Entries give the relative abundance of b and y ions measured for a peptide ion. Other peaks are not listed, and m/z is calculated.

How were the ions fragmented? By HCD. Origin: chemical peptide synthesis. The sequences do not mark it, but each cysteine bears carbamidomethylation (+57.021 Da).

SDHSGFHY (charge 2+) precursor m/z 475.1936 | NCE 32
```text
182.081;1.00 (y1),
203.066;0.04 (b2),
319.140;0.39 (y2),
340.125;0.23 (b3),
374.164;0.41 (y6²⁺),
384.657;0.09 (b7²⁺),
427.157;0.07 (b4),
431.678;0.10 (y7²⁺),
484.179;0.15 (b5),
523.230;0.08 (y4),
610.262;0.31 (y5),
631.247;0.25 (b6),
747.321;0.07 (y6)
```

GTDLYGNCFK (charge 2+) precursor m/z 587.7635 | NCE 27
```text
147.113;0.04 (y1),
159.076;0.10 (b2),
274.103;0.42 (b3),
294.181;0.05 (y2),
387.187;0.16 (b4),
394.673;0.05 (y6²⁺),
451.215;0.02 (y7²⁺),
454.212;0.06 (y3),
508.729;0.01 (y8²⁺),
550.251;0.06 (b5),
559.253;0.01 (y9²⁺),
568.255;0.07 (y4),
607.272;0.01 (b6),
625.276;0.86 (y5),
721.315;0.01 (b7),
788.340;1.00 (y6),
881.346;0.01 (b8),
901.424;0.18 (y7),
1016.451;0.21 (y8),
1028.414;0.01 (b9)
```

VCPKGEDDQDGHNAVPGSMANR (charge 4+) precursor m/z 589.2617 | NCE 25
```text
175.119;0.01 (y1),
246.123;0.02 (y4²⁺),
260.106;0.17 (b2),
289.162;0.02 (y2),
289.639;0.02 (y5²⁺),
360.199;0.10 (y3),
366.677;1.00 (y7²⁺),
416.211;0.01 (y8²⁺),
484.865;0.11 (b13³⁺),
491.239;0.08 (y4),
508.544;0.45 (b14³⁺),
541.567;0.03 (b15³⁺),
542.276;0.04 (b5),
577.280;0.03 (y11²⁺),
578.271;0.09 (y5),
635.293;0.17 (y6),
663.304;0.02 (y13²⁺),
669.773;0.03 (b12²⁺),
698.980;0.13 (y20³⁺),
726.794;0.07 (b13²⁺),
727.309;0.04 (b21³⁺),
732.346;0.73 (y7),
752.324;0.02 (y21³⁺),
762.313;0.81 (b14²⁺),
811.847;0.76 (b15²⁺),
888.884;0.03 (b17²⁺),
932.400;0.02 (b18²⁺)
```

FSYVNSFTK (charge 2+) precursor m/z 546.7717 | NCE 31
```text
147.113;0.07 (y1),
235.108;0.36 (b2),
248.160;0.14 (y2),
348.190;0.01 (y6²⁺),
395.229;0.13 (y3),
398.171;0.05 (b3),
429.721;0.04 (y7²⁺),
473.237;0.01 (y8²⁺),
482.261;0.18 (y4),
497.239;0.01 (b4),
596.304;0.68 (y5),
611.282;0.02 (b5),
695.372;0.69 (y6),
698.314;0.01 (b6),
858.436;1.00 (y7),
945.468;0.74 (y8)
```

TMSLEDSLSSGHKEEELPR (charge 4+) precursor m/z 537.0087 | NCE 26
```text
175.119;0.01 (y1),
233.095;0.23 (b2),
272.172;0.04 (y2),
320.127;0.05 (b3),
385.256;0.02 (y3),
394.535;0.04 (y10³⁺),
423.546;0.09 (y11³⁺),
450.743;0.04 (y7²⁺),
461.241;0.02 (y12³⁺),
490.251;0.02 (y13³⁺),
514.298;0.02 (y4),
519.272;0.06 (y8²⁺),
528.594;0.02 (y14³⁺),
547.783;0.08 (y9²⁺),
571.608;0.13 (y15³⁺),
591.299;0.27 (y10²⁺),
609.302;0.19 (y16³⁺),
634.815;0.89 (y11²⁺),
638.313;0.92 (y17³⁺),
643.341;0.04 (y5),
681.993;0.07 (y18³⁺),
691.357;0.19 (y12²⁺),
734.873;0.19 (y13²⁺),
764.313;0.04 (b7),
772.384;0.05 (y6),
792.387;0.46 (y14²⁺),
856.908;1.00 (y15²⁺),
913.450;0.02 (y16²⁺),
956.966;0.02 (y17²⁺)
```

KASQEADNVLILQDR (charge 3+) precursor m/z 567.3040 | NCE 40
```text
175.119;1.00 (y1),
200.139;0.10 (b2),
266.148;0.03 (y4²⁺),
272.640;0.01 (b5²⁺),
287.171;0.02 (b3),
290.146;0.10 (y2),
308.158;0.02 (b6²⁺),
322.690;0.02 (y5²⁺),
365.672;0.01 (b7²⁺),
415.230;0.05 (b4),
418.204;0.32 (y3),
422.693;0.02 (b8²⁺),
472.228;0.03 (b9²⁺),
531.289;0.86 (y4),
544.273;0.13 (b5),
615.310;0.11 (b6),
644.373;0.88 (y5),
730.337;0.21 (b7),
750.886;0.37 (y13²⁺),
757.457;0.55 (y6),
786.405;0.69 (y14²⁺),
844.380;0.37 (b8),
856.525;0.02 (y7),
943.448;0.17 (b9),
1056.532;0.04 (b10),
1169.616;0.01 (b11)
```

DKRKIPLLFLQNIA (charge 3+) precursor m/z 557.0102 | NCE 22
```text
203.139;0.03 (y2),
317.182;0.01 (y3),
426.277;0.01 (b7²⁺),
482.819;0.01 (b8²⁺),
556.353;0.03 (b9²⁺),
612.895;0.05 (b10²⁺),
641.409;0.01 (b5),
676.924;0.18 (b11²⁺),
733.946;1.00 (b12²⁺),
790.488;0.05 (b13²⁺)
```

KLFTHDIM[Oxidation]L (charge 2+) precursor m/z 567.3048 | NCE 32
```text
132.102;0.22 (y1),
242.186;0.19 (b2),
279.137;0.92 (y2),
314.184;0.05 (b5²⁺),
371.698;0.96 (b6²⁺),
389.255;0.13 (b3),
392.221;0.13 (y3),
428.240;0.78 (b7²⁺),
490.302;0.08 (b4),
501.758;0.63 (b8²⁺),
627.361;0.30 (b5),
644.307;0.23 (y5),
742.388;1.00 (b6),
745.355;0.19 (y6),
855.472;0.70 (b7),
892.423;0.65 (y7),
1002.508;0.09 (b8),
1005.507;0.35 (y8)
```

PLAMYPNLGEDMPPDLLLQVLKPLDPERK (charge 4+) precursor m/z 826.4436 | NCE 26
```text
147.113;0.01 (y1),
211.144;0.03 (b2),
282.181;0.04 (b3),
303.214;0.01 (y2),
413.222;0.06 (b4),
427.740;0.02 (y7²⁺),
491.788;0.01 (y8²⁺),
529.309;0.16 (y4),
576.285;0.28 (b5),
625.375;0.01 (y16³⁺),
644.336;0.01 (y5),
657.726;1.00 (y17³⁺),
661.893;0.01 (y11²⁺),
673.338;0.01 (b6),
701.406;0.03 (y18³⁺),
718.435;0.02 (y12²⁺),
774.977;0.01 (y13²⁺),
787.381;0.16 (b7),
831.519;0.02 (y14²⁺),
839.465;0.01 (y22³⁺),
854.473;0.07 (y7),
889.033;0.02 (y15²⁺),
900.465;0.08 (b8),
909.830;0.04 (y24³⁺),
937.559;0.22 (y16²⁺),
957.486;0.03 (b9),
964.184;0.01 (y25³⁺),
982.568;0.01 (y8),
986.086;0.85 (y17²⁺),
1051.606;0.06 (y18²⁺),
1086.529;0.02 (b10),
1095.652;0.01 (y9),
1109.119;0.09 (y19²⁺),
1173.641;0.03 (y20²⁺),
1201.556;0.22 (b11),
1202.151;0.07 (y21²⁺),
1332.596;0.11 (b12)
```

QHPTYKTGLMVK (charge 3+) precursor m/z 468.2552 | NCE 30
```text
147.113;0.72 (y1),
246.181;0.25 (y2),
266.125;0.13 (b2),
324.691;0.04 (y6²⁺),
377.222;0.16 (y3),
470.270;0.05 (y8²⁺),
520.794;0.19 (y9²⁺),
547.327;0.40 (y5),
569.320;1.00 (y10²⁺),
648.375;0.64 (y6),
776.470;0.16 (y7),
939.533;0.19 (y8),
1040.581;0.13 (y9)
```

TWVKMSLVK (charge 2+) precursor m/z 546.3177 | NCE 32
```text
147.113;0.44 (y1),
246.181;0.13 (y2),
288.134;1.00 (b2),
353.220;0.01 (y6²⁺),
359.265;0.04 (y3),
387.203;0.09 (b3),
402.754;0.07 (y7²⁺),
423.731;0.01 (b7²⁺),
446.297;0.11 (y4),
495.794;0.22 (y8²⁺),
515.298;0.02 (b4),
577.338;0.27 (y5),
646.338;0.04 (b5),
705.433;0.56 (y6),
733.370;0.05 (b6),
804.501;0.97 (y7),
846.454;0.11 (b7),
945.523;0.05 (b8)
```

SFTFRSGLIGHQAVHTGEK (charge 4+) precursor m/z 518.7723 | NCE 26
```text
147.113;0.05 (y1),
235.108;0.09 (b2),
336.155;0.01 (b3),
392.876;0.01 (y11³⁺),
434.225;0.03 (y4),
501.269;0.03 (b14³⁺),
503.757;0.03 (y9²⁺),
530.622;0.02 (y15³⁺),
532.268;0.04 (y10²⁺),
571.283;0.02 (y5),
579.645;0.09 (y16³⁺),
588.810;0.04 (y11²⁺),
602.317;0.01 (b11²⁺),
613.327;1.00 (y17³⁺),
639.325;0.03 (b5),
642.659;0.02 (b18³⁺),
645.352;0.02 (y12²⁺),
662.350;0.07 (y18³⁺),
670.352;0.01 (y6),
717.378;0.02 (y14²⁺),
741.389;0.03 (y7),
783.378;0.02 (b7),
896.462;0.03 (b8)
```

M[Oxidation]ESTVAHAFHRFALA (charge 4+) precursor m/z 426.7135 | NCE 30
```text
203.139;0.36 (y2),
277.085;0.48 (b2),
357.195;0.13 (y9³⁺),
357.706;0.15 (y6²⁺),
477.559;0.18 (b12³⁺),
501.238;0.55 (b13³⁺),
535.288;0.98 (y9²⁺),
570.807;1.00 (y10²⁺),
577.346;0.32 (y5),
620.341;0.49 (y11²⁺),
670.865;0.19 (y12²⁺),
714.405;0.39 (y6),
751.354;0.25 (b13²⁺),
861.473;0.43 (y7),
932.510;0.43 (y8)
```